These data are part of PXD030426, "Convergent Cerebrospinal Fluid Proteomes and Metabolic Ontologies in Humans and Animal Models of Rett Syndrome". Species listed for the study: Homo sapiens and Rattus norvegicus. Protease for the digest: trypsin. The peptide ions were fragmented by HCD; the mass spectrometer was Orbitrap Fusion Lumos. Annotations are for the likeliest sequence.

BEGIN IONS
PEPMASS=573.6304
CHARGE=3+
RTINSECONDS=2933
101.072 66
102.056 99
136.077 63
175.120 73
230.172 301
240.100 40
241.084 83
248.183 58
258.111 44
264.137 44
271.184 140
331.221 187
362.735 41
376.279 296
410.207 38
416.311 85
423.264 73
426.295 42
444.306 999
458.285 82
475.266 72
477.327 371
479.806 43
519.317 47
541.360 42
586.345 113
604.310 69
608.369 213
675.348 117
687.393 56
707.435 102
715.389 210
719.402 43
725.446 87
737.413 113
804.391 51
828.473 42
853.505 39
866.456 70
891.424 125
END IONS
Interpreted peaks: y1+ = 175.12; y4+ = 475.27; y5+ = 604.31; y6+ = 675.35; y7+ = 804.39; y8+ = 891.42; b1+ = 458.29; b2+ = 586.35; b3+ = 715.39; b4+ = 828.47; a3+ = 687.39; Imm-Q = 101.07; Imm-E = 102.06; intact tag = 230.17
ID: [TMT6plex]-K[Succinyl]QELSEAEQATR
Confidence in the match: 90%
Modified residues: a TMT 6/10/11-plex tag on the N-terminus and succinylation on K1 | Explained intensity: 30% | Backbone bonds with an ion: 9 of 11 | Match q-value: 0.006 | Organism: Homo sapiens | Observed mass: 1717.869 Da | Order taken from the database: Q9-T11